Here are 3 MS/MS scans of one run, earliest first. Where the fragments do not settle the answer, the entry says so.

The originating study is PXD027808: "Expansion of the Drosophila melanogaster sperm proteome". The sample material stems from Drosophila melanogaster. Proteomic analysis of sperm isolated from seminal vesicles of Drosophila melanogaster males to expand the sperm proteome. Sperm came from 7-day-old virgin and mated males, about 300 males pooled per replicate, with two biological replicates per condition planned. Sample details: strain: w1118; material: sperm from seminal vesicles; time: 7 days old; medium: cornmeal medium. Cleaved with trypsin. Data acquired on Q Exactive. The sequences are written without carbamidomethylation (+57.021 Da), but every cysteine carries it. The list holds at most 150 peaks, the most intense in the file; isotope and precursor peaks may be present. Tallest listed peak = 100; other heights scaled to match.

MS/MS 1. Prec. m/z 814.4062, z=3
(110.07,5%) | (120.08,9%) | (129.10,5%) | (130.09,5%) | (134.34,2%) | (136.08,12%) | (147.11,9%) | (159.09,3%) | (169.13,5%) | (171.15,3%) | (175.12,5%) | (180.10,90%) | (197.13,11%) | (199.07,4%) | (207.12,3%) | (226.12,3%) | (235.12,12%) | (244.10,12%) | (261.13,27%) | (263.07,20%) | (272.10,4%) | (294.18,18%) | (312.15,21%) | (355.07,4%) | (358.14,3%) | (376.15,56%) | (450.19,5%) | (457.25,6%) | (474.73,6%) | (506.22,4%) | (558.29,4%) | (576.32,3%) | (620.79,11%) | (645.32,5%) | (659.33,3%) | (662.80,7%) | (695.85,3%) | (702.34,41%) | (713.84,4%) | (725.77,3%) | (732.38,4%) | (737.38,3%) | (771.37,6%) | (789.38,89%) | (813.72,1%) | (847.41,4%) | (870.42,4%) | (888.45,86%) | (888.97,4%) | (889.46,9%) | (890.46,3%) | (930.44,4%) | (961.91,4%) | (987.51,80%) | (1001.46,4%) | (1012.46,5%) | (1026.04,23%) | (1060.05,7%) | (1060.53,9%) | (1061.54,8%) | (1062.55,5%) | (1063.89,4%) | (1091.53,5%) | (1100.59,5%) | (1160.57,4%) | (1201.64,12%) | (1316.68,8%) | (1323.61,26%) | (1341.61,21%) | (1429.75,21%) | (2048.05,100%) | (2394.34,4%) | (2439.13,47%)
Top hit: LM(+15.99)DW(+15.99)SPHLLDTIVVSGSTYFK
Conf.: likely
Also possible: LM(+15.99)DWSP(+15.99)HLLDTIVVSGSTYFK, long shot
Measured neutral mass: 2440.197 Da
Marked peaks (first sequence): [(147.11, "y1"), (294.18, "y2"), (457.25, "y3"), (558.29, "y4"), (645.32, "y5"), (702.34, "y6"), (789.38, "y7"), (888.45, "y8"), (987.51, "y9"), (1100.59, "y10"), (1201.64, "y11"), (1316.68, "y12"), (1429.75, "y13"), (888.97, "y16++"), (261.13, "b2"), (376.15, "b3"), (450.19, "b7++"), (1012.46, "b8"), (620.79, "b10++"), (1341.61, "b11"), (870.42, "b15++"), (129.10, "y1-H2O"), (130.09, "y1-NH3"), (771.37, "y7-H2O"), (2048.05, "y18-H2O"), (197.13, "b2-CH4SO"), (312.15, "b3-CH4SO"), (358.14, "b3-H2O"), (1061.54, "b9-CH4SO"), (1323.61, "b11-H2O"), (207.12, "int(PH-CO)"), (235.12, "int(PH)"), (263.07, "int(M(+15.99)D)"), (576.32, "int(PHLLD)"), (110.07, "imm(H)"), (120.08, "imm(F)"), (136.08, "imm(Y)"), (159.09, "imm(W)"), (889.46, "y8 isotope"), (890.46, "y8 2nd isotope")]

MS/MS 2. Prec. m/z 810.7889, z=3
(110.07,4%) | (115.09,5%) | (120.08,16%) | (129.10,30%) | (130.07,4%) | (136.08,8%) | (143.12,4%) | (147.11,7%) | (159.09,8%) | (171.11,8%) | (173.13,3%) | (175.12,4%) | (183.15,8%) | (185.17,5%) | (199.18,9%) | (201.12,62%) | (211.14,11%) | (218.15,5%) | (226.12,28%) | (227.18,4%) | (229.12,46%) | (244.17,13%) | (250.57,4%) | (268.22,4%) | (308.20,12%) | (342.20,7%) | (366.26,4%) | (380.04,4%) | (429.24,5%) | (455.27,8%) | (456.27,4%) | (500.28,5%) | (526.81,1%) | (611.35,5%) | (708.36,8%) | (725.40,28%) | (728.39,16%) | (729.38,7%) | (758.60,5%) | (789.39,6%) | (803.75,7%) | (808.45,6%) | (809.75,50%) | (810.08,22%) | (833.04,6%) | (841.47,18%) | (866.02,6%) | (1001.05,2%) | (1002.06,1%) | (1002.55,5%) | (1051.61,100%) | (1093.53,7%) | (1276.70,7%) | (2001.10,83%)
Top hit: DILSPPIFGVNPQPLIEVQQPK with an M+1 precursor
Conf.: very likely
Backbone bonds with an ion: 10 of 21
From protein: Accessory gland protein Acp36DE (Acp36DE, Q9V3R1)
Measured neutral mass: 2429.345 Da (M+1 peak)
Marked peaks: [(147.11, "y1"), (244.17, "y2"), (500.28, "y4"), (728.39, "y6"), (841.47, "y7"), (1051.61, "y9"), (1276.70, "y11"), (2001.10, "y18"), (1001.05, "y18++"), (229.12, "b2"), (342.20, "b3"), (429.24, "b4"), (129.10, "y1-H2O"), (201.12, "a2"), (183.15, "int(PI-CO)"), (199.18, "int(IL-CO)"), (211.14, "int(PI)"), (226.12, "int(PQ)"), (227.18, "int(IL)"), (308.20, "int(PPI)"), (455.27, "int(PPIF)"), (611.35, "int(PPIFGV)"), (120.08, "imm(F)"), (456.27, "int(PPIF) isotope")]

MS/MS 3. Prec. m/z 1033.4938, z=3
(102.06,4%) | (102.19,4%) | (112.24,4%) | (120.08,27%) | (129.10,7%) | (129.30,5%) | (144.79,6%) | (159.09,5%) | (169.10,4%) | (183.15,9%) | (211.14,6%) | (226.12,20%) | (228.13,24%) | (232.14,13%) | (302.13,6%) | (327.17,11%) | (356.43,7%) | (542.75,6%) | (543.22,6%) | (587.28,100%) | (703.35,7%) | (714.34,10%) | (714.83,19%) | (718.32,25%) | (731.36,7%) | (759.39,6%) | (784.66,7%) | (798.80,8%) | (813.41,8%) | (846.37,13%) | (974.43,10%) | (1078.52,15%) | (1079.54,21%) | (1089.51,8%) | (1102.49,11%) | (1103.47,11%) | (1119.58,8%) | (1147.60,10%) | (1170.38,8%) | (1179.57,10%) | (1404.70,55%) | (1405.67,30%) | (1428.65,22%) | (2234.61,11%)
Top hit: VQATWM(+15.99)YLEPIFSSPDIQQQMPEEGR with an M+2 precursor
Conf.: toss-up
Also possible: VQATWM(+15.99)YLEPIFSSPDIQ(+0.98)QQMPEEGR with an M+1 precursor, long shot; VQATW(+15.99)MYLEPIFSSPDIQQQMPEEGR with an M+2 precursor, long shot; VQATWMYLEP(+15.99)IFSSPDIQQQMPEEGR with an M+2 precursor, long shot
From protein: Dynein axonemal heavy chain 7 (Dhc36C, A0A6H2EJG3)
Measured neutral mass: 3097.460 Da (M+2 peak)
Marked peaks (first sequence): [(232.14, "y2"), (587.28, "y5"), (718.32, "y6"), (846.37, "y7"), (974.43, "y8"), (1102.49, "y9"), (714.34, "y12++"), (228.13, "b2"), (542.75, "y9-H2O++"), (102.06, "imm(E)"), (120.08, "imm(F)"), (159.09, "imm(W)"), (714.83, "y12++ isotope")]